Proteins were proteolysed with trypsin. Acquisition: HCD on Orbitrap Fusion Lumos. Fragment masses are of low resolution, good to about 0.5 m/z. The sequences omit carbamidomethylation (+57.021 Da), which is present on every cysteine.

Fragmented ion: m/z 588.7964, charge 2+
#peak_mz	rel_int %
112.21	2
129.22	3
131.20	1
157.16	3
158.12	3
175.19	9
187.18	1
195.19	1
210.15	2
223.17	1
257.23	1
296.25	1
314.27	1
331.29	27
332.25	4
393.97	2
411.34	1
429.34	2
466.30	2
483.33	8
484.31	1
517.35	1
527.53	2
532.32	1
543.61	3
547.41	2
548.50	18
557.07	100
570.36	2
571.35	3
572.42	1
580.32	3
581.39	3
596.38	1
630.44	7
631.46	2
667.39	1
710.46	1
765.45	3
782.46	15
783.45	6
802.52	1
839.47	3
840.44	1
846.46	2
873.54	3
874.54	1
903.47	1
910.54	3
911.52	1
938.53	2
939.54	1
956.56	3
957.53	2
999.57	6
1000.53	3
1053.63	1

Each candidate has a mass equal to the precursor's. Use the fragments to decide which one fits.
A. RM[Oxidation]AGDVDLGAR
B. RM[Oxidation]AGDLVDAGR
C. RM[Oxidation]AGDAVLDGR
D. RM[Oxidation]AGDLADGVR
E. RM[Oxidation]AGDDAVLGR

D, that is, RM[Oxidation]AGDLADGVR. Matched ions (b and y): 7 for A, 7 for B, 5 for C, 9 for D and 6 for E.

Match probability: 99%
Fragment annotation:
175.19: y1
331.29: y3
630.44: y6
873.54: y9
547.41: b5
846.46: b8
157.16: y1-H2O
158.12: y1-NH3
129.22: a1
631.46: y6+i
874.54: y9+i